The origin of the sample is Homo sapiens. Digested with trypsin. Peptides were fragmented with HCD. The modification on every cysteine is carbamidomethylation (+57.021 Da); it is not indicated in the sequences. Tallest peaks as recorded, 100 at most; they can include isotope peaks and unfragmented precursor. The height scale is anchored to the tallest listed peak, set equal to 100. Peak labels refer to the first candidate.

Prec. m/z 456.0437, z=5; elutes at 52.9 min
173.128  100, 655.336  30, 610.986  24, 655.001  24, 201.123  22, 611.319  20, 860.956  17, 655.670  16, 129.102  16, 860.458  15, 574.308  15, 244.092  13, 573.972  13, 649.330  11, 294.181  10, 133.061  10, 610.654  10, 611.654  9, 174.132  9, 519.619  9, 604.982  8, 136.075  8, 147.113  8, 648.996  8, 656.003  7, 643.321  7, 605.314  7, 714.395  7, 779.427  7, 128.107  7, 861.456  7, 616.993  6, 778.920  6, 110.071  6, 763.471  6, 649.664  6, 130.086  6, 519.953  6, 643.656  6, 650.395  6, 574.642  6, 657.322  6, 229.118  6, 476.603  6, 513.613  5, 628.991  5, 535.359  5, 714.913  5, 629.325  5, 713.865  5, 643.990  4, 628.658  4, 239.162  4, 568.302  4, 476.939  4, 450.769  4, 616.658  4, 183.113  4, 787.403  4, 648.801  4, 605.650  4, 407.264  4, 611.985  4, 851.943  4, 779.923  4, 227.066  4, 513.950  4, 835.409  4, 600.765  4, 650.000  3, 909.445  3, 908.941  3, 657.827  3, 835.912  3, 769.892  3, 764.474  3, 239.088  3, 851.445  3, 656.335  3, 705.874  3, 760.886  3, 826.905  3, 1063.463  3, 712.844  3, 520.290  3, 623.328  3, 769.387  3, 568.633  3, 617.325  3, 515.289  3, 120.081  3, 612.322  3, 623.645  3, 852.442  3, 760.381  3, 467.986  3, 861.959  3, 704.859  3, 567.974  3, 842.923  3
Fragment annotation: a2 (173.13), y15+++ isotope (655.34), y15+++ (655.00), b2 (201.12), y13++ isotope (860.96), y15+++ 2nd isotope (655.67), y1-H2O (129.10), y13++ (860.46), y13+++ isotope (574.31), int. DQ (244.09), y13+++ (573.97), y2 (294.18), a2 isotope (174.13), y12+++ (519.62), immonium Y (136.08), y1 (147.11), y15+++ 3rd isotope (656.00), y12++ isotope (779.43), y13++ 2nd isotope (861.46), y14+++ isotope (616.99), y12++ (778.92), immonium H (110.07), y6 (763.47), y1-NH3 (130.09), y12+++ isotope (519.95), y13+++ 2nd isotope (574.64), int. ID (229.12), y11+++ (476.60), y4 (535.36), y11+++ isotope (476.94), y7++ (450.77), y14+++ (616.66), b2-H2O (183.11), y3 (407.26), y13-NH3++ (851.94), y12++ 2nd isotope (779.92), y6 isotope (764.47), y13-H2O++ (851.45), y12+++ 2nd isotope (520.29), y14+++ 2nd isotope (617.33), y8++ (515.29), immonium F (120.08), y13-NH3++ isotope (852.44), y13++ 3rd isotope (861.96)
Likeliest peptide: SIIDQYELREEHLDKIFK
Reliability: 99%
PTMs: none
Molecular formula: C103H162N26O32
Precursor error: -1.2 ppm
Intensity explained: 61%
Backbone bonds with an ion: 13 of 17
Taxon: Homo sapiens
Measured neutral mass: 2275.182 Da